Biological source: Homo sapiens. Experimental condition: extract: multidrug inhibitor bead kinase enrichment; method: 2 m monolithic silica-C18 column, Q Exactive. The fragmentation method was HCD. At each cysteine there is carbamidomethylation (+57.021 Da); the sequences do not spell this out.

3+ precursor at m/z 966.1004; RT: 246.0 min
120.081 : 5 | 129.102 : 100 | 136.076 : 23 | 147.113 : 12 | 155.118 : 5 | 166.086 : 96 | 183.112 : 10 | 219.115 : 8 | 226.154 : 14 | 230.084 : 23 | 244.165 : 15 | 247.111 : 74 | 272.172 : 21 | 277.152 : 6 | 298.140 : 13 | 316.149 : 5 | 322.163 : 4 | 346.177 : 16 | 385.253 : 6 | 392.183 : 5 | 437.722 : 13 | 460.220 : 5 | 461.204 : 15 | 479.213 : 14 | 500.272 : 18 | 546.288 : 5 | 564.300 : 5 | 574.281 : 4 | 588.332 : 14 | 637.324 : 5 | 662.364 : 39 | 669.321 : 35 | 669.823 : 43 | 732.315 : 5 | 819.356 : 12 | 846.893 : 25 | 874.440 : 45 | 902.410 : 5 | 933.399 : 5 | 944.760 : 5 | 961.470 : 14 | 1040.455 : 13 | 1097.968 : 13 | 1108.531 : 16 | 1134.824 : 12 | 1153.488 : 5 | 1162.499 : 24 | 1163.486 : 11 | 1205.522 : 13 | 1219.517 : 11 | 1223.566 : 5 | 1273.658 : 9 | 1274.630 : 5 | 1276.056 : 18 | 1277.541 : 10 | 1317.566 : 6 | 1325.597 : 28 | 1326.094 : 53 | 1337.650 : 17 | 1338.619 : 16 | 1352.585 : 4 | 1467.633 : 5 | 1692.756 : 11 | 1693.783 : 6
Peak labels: y2 +PR (272.17) | y3 +I (385.25) | y6 +GGY (662.36) | y8 +PD (874.44) | y8^2 (437.72) | y9 +S (961.47) | y10 +F (1108.53) | y11 +D (1223.57) | y13 +DE (1467.63) | y15^2 +PK (846.89) | y18^2 +EEE (1040.46) | y19^2 +D (1097.97) | y20^2 +E (1162.50) | y22^2 +NL (1276.06) | y23^2 +V (1325.60) | b2 +VM[Oxidation] (247.11) | b3 +V (346.18) | b4 +N (460.22) | y16-H2O^2 (902.41) | y20-H2O^2 (1153.49) | b2-CH4SO (183.11) | a2 (219.12) | parent-CH4SO^3 (944.76) | int PK (226.15) | int YI (277.15) | int PKDEDF (732.32) | Imm-F (120.08) | Imm-Y (136.08) | y23^2 isotope (1326.09)
Peptide: VM[Oxidation]VNLEDEEEPKDEDFSPDGGYIPR
ID confidence: near certain, 99%
Mods: oxidation on M2 | Chemical formula: C124H186N30O48S | Calculated mass: 2895.2756 Da | Precursor mass error: +1.3 ppm | Intensity explained: 47% | Backbone bonds with an ion: 15 of 24 | Protein: Thioredoxin domain-containing protein 12 (TXNDC12, O95881) | Residues: 90-114 | Taxon: Homo sapiens | Measured neutral mass: 2895.279 Da | Residues whose order the peaks leave open: V1-M2, P11-K12, D13-E14, P18-D19, G20-Y22, P24-R25